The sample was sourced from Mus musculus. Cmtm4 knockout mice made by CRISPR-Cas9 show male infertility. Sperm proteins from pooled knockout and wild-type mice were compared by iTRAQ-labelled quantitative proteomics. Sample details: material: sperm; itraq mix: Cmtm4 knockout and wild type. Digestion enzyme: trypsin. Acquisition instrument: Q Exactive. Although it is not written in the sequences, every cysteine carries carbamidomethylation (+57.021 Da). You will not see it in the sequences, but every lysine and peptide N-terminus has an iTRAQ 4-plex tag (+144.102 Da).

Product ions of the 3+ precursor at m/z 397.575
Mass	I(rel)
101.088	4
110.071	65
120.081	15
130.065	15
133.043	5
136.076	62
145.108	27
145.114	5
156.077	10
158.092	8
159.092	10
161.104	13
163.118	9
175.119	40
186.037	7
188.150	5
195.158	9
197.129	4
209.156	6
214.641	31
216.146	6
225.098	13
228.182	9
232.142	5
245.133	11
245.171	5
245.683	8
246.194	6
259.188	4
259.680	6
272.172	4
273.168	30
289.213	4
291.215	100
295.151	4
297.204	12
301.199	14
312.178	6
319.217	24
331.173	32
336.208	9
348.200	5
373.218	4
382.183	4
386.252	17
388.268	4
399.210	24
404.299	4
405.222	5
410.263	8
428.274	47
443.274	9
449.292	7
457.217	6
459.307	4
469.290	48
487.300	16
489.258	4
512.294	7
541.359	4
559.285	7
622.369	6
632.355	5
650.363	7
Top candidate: QLTYIHK
Estimated confidence: 0.99
Mods: only the fixed ones
Chemical formula: C50[13C]6H91N13[15N]2O13
Theoretical neutral mass: 1189.7063 Da
Matched intensity: 53%
Bond coverage: 6 of 6
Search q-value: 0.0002
Source protein: Peroxisomal carnitine O-octanoyltransferase (Crot, Q9DC50)
Species: Mus musculus
Observed mass: 1189.703 Da
Fragment annotation: {"Imm-H": 110.071, "Imm-Y": 136.076, "whole tag": 145.108, "y2++": 214.641, "a1": 245.171, "b1": 273.168, "y1": 291.215, "b2": 386.252, "y2-H2O": 410.263, "y2": 428.274, "a3": 459.307, "b3-H2O": 469.290, "b3": 487.300, "y3": 541.359, "a4": 622.369, "b4-H2O": 632.355, "b4": 650.363}